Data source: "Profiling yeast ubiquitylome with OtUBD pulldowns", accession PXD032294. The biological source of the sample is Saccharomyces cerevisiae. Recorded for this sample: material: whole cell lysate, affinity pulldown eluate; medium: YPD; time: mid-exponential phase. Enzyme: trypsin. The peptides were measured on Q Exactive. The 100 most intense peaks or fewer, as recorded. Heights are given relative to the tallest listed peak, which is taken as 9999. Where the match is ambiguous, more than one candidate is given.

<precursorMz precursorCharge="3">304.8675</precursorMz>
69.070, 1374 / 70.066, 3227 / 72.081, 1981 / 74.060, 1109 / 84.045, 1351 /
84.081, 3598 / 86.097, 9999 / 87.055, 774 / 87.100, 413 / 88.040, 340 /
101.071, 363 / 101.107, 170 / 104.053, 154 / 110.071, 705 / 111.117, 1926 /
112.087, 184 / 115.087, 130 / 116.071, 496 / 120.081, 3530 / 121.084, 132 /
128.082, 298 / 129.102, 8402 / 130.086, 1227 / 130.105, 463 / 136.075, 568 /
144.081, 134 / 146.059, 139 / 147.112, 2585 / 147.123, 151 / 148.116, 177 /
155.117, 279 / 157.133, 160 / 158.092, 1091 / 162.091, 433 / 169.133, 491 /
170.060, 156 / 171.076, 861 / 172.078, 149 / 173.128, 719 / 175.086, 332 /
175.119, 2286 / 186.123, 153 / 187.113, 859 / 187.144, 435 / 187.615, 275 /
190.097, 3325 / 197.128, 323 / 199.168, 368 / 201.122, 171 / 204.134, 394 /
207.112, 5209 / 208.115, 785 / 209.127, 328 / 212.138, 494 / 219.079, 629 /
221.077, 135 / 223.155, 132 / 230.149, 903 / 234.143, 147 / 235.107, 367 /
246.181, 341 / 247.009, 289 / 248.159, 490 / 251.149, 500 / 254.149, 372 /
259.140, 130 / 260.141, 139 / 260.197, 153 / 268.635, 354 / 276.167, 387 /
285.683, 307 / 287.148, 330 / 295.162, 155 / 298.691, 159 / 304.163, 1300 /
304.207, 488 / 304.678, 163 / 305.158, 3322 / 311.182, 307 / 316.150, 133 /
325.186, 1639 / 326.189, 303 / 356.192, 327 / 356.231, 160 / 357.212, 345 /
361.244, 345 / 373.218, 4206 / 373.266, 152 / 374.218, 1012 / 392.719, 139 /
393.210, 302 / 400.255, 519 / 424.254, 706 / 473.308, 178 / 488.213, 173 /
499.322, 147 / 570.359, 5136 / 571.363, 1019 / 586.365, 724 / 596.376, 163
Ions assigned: 147.112 y1+ +K, 74.060 y1++, 246.181 y2+ +V, 473.308 y4+ +VQ, 570.359 y5+ +P, 285.683 y5++, 400.255 y7++ +TK, 129.102 y1-H2O+, 130.086 y1-NH3+, 356.231 y3-H2O+, 357.212 y3-NH3+, 197.128 b2-H2O+, 187.144 a2+, 325.186 int PVQ, 424.254 int PVQV, 70.066 imm P, 72.081 imm V, 84.045 imm Q-NH3, 84.081 imm K-NH3, 86.097 imm L/I, 101.071 imm Q, 101.107 imm K, 87.100 imm L/I iso1, 130.105 y1-H2O+ iso1, 148.116 y1+ iso1, 326.189 int PVQ iso1, 571.363 y5+ iso1
Peptide: ITKPVQVK, 0.99
Mods: none | Precursor mass error: +0.3 ppm | Bond coverage: 5 of 7 | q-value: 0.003 | Species: Saccharomyces cerevisiae | Observed mass: 911.581 Da